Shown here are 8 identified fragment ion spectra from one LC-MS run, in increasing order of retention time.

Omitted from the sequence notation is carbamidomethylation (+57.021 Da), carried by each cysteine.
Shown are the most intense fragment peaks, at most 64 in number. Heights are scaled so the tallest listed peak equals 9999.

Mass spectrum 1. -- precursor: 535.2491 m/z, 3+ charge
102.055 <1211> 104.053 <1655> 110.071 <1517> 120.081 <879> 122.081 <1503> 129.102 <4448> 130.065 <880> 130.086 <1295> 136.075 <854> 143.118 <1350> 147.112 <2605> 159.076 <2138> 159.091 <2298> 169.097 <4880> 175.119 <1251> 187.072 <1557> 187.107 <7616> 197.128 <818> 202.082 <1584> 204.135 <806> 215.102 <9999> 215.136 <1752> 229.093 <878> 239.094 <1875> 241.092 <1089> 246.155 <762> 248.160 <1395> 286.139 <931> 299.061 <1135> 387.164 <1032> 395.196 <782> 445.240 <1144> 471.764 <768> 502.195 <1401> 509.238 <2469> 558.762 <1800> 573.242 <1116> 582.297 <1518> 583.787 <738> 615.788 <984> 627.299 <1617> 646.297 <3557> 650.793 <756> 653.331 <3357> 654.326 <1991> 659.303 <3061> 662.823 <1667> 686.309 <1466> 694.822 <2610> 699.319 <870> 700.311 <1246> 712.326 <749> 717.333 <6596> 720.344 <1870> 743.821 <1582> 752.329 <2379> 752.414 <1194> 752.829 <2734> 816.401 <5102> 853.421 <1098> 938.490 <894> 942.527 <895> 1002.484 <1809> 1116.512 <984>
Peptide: VDASNNWVAHNM(+15.99)TK with an M+1 precursor, confident, 99%
PTMs: oxidation on M12; Explained intensity: 74%; Backbone bonds with an ion: 13 of 13; Neutral mass: 1602.725 Da (M+1 peak)
Fragment annotation: 147.11 y1 | 248.16 y2 | 395.20 y3 | 509.24 y4 | 646.30 y5 | 717.33 y6 | 816.40 y7 | 1002.48 y8 | 1116.51 y9 | 558.76 y9^2 | 615.79 y10^2 | 659.30 y11^2 | 694.82 y12^2 | 752.33 y13^2 | 215.10 b2 | 286.14 b3 | 129.10 y1-18 | 130.09 y1-17 | 445.24 y4-64 | 582.30 y5-64 | 653.33 y6-64 | 699.32 y6-18 | 700.31 y6-17 | 583.79 y10-64^2 | 627.30 y11-64^2 | 650.79 y11-17^2 | 662.82 y12-64^2 | 686.31 y12-17^2 | 743.82 y13-17^2 | 187.11 a2 | 159.08 int(AS) | 187.07 int(DA) | 202.08 int(SN) | 229.09 int(NN) | 387.16 int(ASNN) | 104.05 immonium M | 110.07 immonium H | 159.09 immonium W | 752.83 y13^2 13C

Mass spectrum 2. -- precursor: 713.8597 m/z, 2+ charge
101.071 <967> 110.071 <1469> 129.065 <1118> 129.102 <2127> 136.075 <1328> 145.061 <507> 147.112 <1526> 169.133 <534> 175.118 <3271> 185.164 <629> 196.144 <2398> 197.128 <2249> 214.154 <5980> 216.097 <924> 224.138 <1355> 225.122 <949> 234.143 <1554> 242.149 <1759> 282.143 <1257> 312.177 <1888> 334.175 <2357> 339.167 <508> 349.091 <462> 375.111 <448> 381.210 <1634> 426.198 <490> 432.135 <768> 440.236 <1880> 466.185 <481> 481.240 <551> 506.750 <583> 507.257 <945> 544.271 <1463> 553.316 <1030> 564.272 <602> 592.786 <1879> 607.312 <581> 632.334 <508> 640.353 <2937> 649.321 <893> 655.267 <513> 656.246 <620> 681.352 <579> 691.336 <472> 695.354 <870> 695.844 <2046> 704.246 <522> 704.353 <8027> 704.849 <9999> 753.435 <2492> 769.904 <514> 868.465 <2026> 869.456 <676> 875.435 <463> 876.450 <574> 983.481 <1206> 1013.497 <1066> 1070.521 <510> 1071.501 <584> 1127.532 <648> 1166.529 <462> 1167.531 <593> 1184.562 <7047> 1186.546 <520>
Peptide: QIGGSDDLSLQHR with an M+1 precursor, confident, 99%
PTMs: none; Explained intensity: 65%; Backbone bonds with an ion: 12 of 12; Neutral mass: 1425.705 Da (M+1 peak)
Fragment annotation: 175.12 y1 | 312.18 y2 | 440.24 y3 | 553.32 y4 | 640.35 y5 | 753.44 y6 | 868.47 y7 | 983.48 y8 | 1070.52 y9 | 1127.53 y10 | 564.27 y10^2 | 1184.56 y11 | 592.79 y11^2 | 649.32 y12^2 | 242.15 b2 | 1167.53 y11-17 | 224.14 b2-18 | 225.12 b2-17 | 282.14 b3-17 | 339.17 b4-17 | 426.20 b5-17 | 655.27 b7-18 | 656.25 b7-17 | 101.07 a1 | 214.15 a2 | 704.35 precursor-18^2 | 704.85 precursor-17^2 | 145.06 int(GS) | 375.11 int(GSDD) | 110.07 immonium H

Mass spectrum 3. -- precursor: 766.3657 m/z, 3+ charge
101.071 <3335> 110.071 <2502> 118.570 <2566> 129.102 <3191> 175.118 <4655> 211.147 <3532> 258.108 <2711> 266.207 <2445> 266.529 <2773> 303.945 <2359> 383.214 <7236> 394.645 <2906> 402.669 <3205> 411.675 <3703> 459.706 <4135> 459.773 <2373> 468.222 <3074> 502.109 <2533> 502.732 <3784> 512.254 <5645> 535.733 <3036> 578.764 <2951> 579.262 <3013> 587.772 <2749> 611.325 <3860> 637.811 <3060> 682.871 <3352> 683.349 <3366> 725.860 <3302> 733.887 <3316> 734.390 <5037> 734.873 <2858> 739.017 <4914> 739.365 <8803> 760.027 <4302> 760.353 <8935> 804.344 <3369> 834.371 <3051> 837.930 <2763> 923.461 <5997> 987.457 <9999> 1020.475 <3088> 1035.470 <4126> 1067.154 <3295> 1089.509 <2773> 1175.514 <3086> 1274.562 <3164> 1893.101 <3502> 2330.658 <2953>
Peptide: QQHNDAQLSTSVM(+15.99)TQVEHAR with an M+1 precursor, fairly confident, 90%
PTMs: oxidation on M13; Explained intensity: 50%; Backbone bonds with an ion: 9 of 19; Neutral mass: 2296.075 Da (M+1 peak)
Fragment annotation: 175.12 y1 | 383.21 y3 | 512.25 y4 | 611.33 y5 | 987.46 y8 | 637.81 y11^2 | 1020.48 y18^2 | 411.68 b7^2 | 468.22 b8^2 | 923.46 y8-64 | 578.76 y10-17^2 | 804.34 b7-18 | 402.67 b7-18^2 | 459.71 b8-17^2 | 502.73 b9-18^2 | 834.37 b15-18^2 | 101.07 a1 | 760.03 precursor-18^3 | 760.35 precursor-17^3 | 110.07 immonium H | 579.26 y10-17^2 13C

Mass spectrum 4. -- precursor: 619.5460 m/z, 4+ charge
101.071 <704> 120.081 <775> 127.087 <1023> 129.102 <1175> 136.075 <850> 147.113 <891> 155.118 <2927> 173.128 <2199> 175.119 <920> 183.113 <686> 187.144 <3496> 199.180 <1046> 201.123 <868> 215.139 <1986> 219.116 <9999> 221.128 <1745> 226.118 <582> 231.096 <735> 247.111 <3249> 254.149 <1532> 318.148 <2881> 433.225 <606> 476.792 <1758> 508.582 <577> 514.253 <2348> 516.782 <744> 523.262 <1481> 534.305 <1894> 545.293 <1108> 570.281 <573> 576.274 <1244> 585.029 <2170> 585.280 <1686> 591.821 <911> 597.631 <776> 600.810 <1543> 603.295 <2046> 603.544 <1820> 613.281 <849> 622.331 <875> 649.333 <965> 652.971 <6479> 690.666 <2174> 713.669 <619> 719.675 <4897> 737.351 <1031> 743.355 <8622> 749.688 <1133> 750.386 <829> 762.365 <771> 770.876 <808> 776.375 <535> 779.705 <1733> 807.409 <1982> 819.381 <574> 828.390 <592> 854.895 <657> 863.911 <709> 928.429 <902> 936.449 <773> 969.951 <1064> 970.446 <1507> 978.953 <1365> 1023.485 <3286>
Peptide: M(+15.99)VASITEADQDDDDRAPLRPSR with an M+1 precursor, confident, 99%
PTMs: oxidation on M1; Explained intensity: 68%; Backbone bonds with an ion: 14 of 21; Neutral mass: 2474.155 Da (M+1 peak)
Fragment annotation: 175.12 y1 | 476.79 y8^2 | 534.31 y9^2 | 591.82 y10^2 | 649.33 y11^2 | 433.23 y11^3 | 770.88 y13^2 | 514.25 y13^3 | 828.39 y14^2 | 863.91 y15^2 | 576.27 y15^3 | 928.43 y16^2 | 978.95 y17^2 | 652.97 y17^3 | 690.67 y18^3 | 719.68 y19^3 | 743.36 y20^3 | 776.38 y21^3 | 247.11 b2 | 318.15 b3 | 762.37 y13-17^2 | 854.90 y15-18^2 | 969.95 y17-18^2 | 970.45 y17-17^2 | 183.11 b2-64 | 254.15 b3-64 | 219.12 a2 | 603.30 precursor-64^4 | 173.13 int(SI-28) | 187.14 int(IT-28) | 201.12 int(SI) | 215.14 int(IT) | 231.10 int(TE) | 101.07 immonium Q | 603.54 precursor-64^4 13C

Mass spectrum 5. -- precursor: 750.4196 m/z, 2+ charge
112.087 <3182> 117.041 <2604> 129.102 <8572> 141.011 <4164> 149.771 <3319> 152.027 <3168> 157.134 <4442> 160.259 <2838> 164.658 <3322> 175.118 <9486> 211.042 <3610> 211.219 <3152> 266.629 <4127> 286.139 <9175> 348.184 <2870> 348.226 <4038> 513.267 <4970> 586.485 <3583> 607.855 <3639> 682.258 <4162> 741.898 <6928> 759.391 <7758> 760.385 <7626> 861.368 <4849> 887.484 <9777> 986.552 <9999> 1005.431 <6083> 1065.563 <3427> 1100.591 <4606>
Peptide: VADLNVKEEVVQR with an M+1 precursor, confident, 99%
PTMs: none; Explained intensity: 39%; Backbone bonds with an ion: 6 of 12; Neutral mass: 1498.825 Da (M+1 peak)
Fragment annotation: 175.12 y1 | 759.39 y6 | 887.48 y7 | 986.55 y8 | 1100.59 y9 | 286.14 b3 | 513.27 b5 | 112.09 immonium R-17

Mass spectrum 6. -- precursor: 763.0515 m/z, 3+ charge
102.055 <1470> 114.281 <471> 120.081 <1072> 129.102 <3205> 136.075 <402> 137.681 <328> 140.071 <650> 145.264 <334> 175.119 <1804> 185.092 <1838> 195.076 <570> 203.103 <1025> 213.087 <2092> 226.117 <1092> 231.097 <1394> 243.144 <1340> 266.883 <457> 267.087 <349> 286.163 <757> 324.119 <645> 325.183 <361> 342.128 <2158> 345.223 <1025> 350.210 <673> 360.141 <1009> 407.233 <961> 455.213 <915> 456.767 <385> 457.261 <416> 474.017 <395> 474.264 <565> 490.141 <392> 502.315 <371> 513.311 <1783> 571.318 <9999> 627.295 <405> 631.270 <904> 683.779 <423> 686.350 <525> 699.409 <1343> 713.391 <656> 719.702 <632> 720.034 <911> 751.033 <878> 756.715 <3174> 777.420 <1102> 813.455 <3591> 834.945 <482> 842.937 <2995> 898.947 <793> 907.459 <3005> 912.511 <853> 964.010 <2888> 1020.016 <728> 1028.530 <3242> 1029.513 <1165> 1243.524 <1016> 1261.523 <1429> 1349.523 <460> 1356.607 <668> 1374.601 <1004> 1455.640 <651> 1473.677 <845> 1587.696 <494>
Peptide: ETELEMQREDLVNKPEAVR with an M+1 precursor, confident, 99%
PTMs: none; Explained intensity: 76%; Backbone bonds with an ion: 15 of 18; Neutral mass: 2286.133 Da (M+1 peak)
Fragment annotation: 175.12 y1 | 345.22 y3 | 474.26 y4 | 571.32 y5 | 286.16 y5^2 | 699.41 y6 | 350.21 y6^2 | 813.46 y7 | 407.23 y7^2 | 912.51 y8 | 456.77 y8^2 | 513.31 y9^2 | 713.39 y12^2 | 777.42 y13^2 | 842.94 y14^2 | 907.46 y15^2 | 964.01 y16^2 | 1028.53 y17^2 | 719.70 y18^3 | 231.10 b2 | 360.14 b3 | 1261.52 b10 | 631.27 b10^2 | 1374.60 b11 | 1473.68 b12 | 898.95 y15-17^2 | 1020.02 y17-17^2 | 213.09 b2-18 | 342.13 b3-18 | 455.21 b4-18 | 1243.52 b10-18 | 1356.61 b11-18 | 102.06 a1 | 203.10 a2 | 756.72 precursor-18^3 | 243.14 int(NK) | 720.03 y18^3 13C

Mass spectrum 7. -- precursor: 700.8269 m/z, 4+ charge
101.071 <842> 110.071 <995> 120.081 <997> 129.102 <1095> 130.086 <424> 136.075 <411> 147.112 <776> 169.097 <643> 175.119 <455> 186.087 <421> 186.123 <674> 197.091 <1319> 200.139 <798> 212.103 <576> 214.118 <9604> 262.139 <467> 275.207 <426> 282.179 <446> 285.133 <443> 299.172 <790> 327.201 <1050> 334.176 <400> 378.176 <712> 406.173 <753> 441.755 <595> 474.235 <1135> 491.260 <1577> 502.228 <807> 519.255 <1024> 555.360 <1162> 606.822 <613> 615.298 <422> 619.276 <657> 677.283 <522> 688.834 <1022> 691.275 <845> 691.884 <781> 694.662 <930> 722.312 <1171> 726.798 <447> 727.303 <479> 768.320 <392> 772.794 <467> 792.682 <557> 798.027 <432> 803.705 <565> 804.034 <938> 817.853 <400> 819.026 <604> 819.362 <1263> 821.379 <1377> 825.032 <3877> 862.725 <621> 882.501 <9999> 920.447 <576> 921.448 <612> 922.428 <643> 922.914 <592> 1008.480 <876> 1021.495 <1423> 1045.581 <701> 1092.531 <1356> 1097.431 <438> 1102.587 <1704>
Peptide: VNLPNGDM(+15.99)VGHTGDFHATVVGCATADK with an M+1 precursor, fairly confident, 85%
PTMs: oxidation on M8; Explained intensity: 46%; Backbone bonds with an ion: 13 of 26; Neutral mass: 2799.278 Da (M+1 peak)
Fragment annotation: 147.11 y1 | 262.14 y2 | 722.31 y7 | 821.38 y8 | 920.45 y9 | 1021.50 y10 | 1092.53 y11 | 615.30 y12^2 | 688.83 y13^2 | 922.43 y18^2 | 792.68 y23^3 | 825.03 y24^3 | 862.73 y25^3 | 214.12 b2 | 327.20 b3 | 129.10 y1-18 | 130.09 y1-17 | 197.09 b2-17 | 186.12 a2 | 212.10 int(PN) | 285.13 int(FH) | 110.07 immonium H | 120.08 immonium F | 921.45 y9 13C

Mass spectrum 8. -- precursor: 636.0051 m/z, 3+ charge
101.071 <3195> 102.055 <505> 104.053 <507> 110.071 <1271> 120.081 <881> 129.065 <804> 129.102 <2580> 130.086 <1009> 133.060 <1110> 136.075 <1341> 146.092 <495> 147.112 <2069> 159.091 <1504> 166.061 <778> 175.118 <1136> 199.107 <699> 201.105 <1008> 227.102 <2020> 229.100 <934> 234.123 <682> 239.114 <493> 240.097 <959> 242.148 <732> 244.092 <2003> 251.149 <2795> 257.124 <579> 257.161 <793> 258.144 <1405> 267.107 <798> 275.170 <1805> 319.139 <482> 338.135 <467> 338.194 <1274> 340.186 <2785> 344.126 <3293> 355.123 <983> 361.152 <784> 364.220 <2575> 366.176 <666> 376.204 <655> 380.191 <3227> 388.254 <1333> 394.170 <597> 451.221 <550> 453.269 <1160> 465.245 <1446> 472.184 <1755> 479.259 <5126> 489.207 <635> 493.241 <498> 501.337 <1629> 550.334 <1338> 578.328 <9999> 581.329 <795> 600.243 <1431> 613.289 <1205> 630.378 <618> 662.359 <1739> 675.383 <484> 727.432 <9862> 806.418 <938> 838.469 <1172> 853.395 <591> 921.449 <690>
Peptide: IHEVVPMDQQPELLQK with an M+2 precursor, confident, 99%
PTMs: none; Explained intensity: 81%; Backbone bonds with an ion: 13 of 15; Neutral mass: 1904.993 Da (M+2 peak)
Fragment annotation: 147.11 y1 | 275.17 y2 | 388.25 y3 | 501.34 y4 | 630.38 y5 | 727.43 y6 | 364.22 y6^2 | 251.15 b2 | 380.19 b3 | 479.26 b4 | 578.33 b5 | 675.38 b6 | 338.19 b6^2 | 806.42 b7 | 921.45 b8 | 129.10 y1-18 | 130.09 y1-17 | 257.16 y2-18 | 258.14 y2-17 | 838.47 y7-17 | 550.33 a5 | 199.11 int(PE-28) | 201.11 int(PM-28) | 227.10 int(PE) | 229.10 int(PM) | 239.11 int(HE-28) | 242.15 int(LQ) | 244.09 int(DQ) | 257.12 int(QQ) | 267.11 int(HE) | 340.19 int(PEL) | 344.13 int(PMD) | 366.18 int(HEV) | 453.27 int(PELL) | 465.25 int(HEVV) | 472.18 int(PMDQ) | 581.33 int(PELLQ) | 600.24 int(PMDQQ) | 101.07 immonium Q | 102.06 immonium E | 104.05 immonium M | 110.07 immonium H

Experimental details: Derived from Marchantia polymorpha. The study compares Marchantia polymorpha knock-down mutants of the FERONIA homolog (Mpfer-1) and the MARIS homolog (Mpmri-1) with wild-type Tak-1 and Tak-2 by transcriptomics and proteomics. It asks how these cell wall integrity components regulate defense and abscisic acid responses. Sample details: run type: fraction series; material: thallus with rhizoids; pooled conditions: Tak-1, Tak-2, Mpfer-1, Mpmri-1; extract: strong cation exchange fractionation; fraction: SCX fraction 8. Cleavage enzyme: trypsin. Instrument: Q Exactive Plus, HCD.